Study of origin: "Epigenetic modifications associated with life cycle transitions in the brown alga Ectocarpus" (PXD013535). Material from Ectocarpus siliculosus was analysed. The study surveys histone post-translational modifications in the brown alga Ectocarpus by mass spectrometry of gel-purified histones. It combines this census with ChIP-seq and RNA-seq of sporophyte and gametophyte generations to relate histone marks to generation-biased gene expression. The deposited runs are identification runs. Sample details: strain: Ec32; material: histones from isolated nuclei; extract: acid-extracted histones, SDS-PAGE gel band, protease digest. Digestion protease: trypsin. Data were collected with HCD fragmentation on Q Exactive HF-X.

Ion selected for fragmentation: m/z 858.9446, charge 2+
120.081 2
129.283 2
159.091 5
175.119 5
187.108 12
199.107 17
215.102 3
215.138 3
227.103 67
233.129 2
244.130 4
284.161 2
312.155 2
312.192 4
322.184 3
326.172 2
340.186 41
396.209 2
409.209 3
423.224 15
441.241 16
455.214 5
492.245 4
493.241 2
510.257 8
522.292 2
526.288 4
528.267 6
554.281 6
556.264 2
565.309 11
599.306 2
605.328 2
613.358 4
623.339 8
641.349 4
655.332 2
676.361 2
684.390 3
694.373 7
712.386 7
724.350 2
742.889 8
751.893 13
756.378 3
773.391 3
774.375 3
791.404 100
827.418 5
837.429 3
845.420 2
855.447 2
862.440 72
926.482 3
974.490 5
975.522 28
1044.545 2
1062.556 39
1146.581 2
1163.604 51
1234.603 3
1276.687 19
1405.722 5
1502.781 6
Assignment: DVPELTSLAPEGSVFR [99%]
PTMs: none
Share of listed intensity explained: 82%
Bond coverage: 11 of 15
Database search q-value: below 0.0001
Precursor neutral mass: 1715.875 Da
Order not shown by the fragments: D1-V2, P10-E11, G12-V14
Fragment ions:
120.081,imm F
175.119,y1
187.108,a2
199.107,int. PE-CO
215.102,b2
215.138,int. LT
227.103,int. PE
244.130,int. GSV
284.161,a3
312.155,b3
322.184,y2
326.172,int. VPE
340.186,int. PEL
526.288,a5
528.267,int. PELTS
554.281,b5
565.309,y5
641.349,int. PELTSL
655.332,b6
724.350,b7-H2O
742.889,y14-H2O(2+)
751.893,y14(2+)
773.391,y7-H2O
774.375,y7-NH3
791.404,y7
837.429,b8-H2O
845.420,y8-NH3
855.447,b8
862.440,y8
926.482,b9
975.522,y9
1044.545,y10-H2O
1062.556,y10
1146.581,y11-NH3
1163.604,y11
1276.687,y12
1405.722,y13
1502.781,y14